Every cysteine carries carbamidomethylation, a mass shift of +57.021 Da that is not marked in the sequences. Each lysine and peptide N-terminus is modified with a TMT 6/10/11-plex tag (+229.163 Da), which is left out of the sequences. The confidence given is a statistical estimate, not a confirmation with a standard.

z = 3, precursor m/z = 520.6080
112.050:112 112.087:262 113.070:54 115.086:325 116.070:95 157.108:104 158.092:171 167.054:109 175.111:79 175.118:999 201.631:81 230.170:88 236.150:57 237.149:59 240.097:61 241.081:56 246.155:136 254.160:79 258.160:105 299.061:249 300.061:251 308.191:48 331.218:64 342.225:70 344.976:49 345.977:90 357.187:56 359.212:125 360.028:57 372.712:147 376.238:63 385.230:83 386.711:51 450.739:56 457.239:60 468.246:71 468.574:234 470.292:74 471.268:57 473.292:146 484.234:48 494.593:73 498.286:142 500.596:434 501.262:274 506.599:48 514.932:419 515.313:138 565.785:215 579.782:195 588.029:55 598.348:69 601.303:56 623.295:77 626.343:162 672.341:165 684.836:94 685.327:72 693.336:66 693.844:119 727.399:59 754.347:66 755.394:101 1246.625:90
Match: ERQEQEEARR, probability 99%
Bond coverage: 7 of 9; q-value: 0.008; Protein: Src substrate cortactin (CTTN, Q14247); Position in protein: 380-389; Residues the ladder does not order: Q3-E4
Marked peaks:
- imm. R-NH3, 112.087
- y_1-H2O, 157.108
- y_1-NH3, 158.092
- y_1, 175.118
- y_3++, 201.631
- intact tag, 230.170
- b_2++, 258.160
- y_2, 331.218
- int. EAR, 357.187
- b_1, 359.212
- y_3-NH3, 385.230
- b_4++, 386.711
- b_5++, 450.739
- b_2-NH3, 498.286
- p-NH3+++, 514.932
- b_2, 515.313
- b_7++, 579.782
- y_9++, 601.303
- b_3-NH3, 626.343
- b_9-NH3++, 684.836
- b_4-NH3, 755.394

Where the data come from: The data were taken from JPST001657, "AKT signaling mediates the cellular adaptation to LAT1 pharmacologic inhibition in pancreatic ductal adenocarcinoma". The sample was taken from Homo sapiens. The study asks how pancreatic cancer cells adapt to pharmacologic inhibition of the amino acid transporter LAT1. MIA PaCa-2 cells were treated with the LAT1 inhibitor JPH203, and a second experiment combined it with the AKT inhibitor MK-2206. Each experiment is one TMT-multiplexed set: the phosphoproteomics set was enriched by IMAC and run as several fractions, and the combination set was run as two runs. Recorded for this sample: strain: MIA PaCa-2; material: cells. Digest: trypsin. Mass spectrometer: Q Exactive.